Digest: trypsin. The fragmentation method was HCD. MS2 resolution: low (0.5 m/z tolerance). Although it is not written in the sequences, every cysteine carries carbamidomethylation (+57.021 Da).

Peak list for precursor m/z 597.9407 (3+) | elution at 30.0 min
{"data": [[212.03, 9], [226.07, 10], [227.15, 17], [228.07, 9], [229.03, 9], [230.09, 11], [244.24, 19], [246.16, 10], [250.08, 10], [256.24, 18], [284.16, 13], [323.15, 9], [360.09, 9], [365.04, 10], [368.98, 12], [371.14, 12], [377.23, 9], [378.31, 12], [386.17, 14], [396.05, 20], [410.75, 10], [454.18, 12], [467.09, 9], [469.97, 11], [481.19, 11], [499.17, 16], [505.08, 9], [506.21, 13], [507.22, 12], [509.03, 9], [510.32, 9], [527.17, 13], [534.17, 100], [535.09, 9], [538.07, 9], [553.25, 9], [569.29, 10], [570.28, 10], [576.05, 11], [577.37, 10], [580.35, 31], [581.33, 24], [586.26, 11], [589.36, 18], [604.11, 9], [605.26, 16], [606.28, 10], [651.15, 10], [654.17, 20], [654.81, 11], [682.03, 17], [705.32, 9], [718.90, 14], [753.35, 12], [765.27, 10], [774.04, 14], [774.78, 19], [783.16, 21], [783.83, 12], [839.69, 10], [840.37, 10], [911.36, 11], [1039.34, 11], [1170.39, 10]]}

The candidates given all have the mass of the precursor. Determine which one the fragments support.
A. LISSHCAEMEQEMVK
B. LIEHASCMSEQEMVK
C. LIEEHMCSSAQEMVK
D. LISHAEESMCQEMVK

Result: C, LIEEHMCSSAQEMVK. Matched b and y ions per candidate: 8 for A, 9 for B, 13 for C and 9 for D.

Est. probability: 0.99
Fragment matches: y2 246.16, y3 377.23, y4 506.21, y6 705.32, y9 1039.34, y10 1170.39, y11^2 654.17, y12^2 718.90, y13^2 783.16, b2 227.15, b6 753.35, b13^2 774.04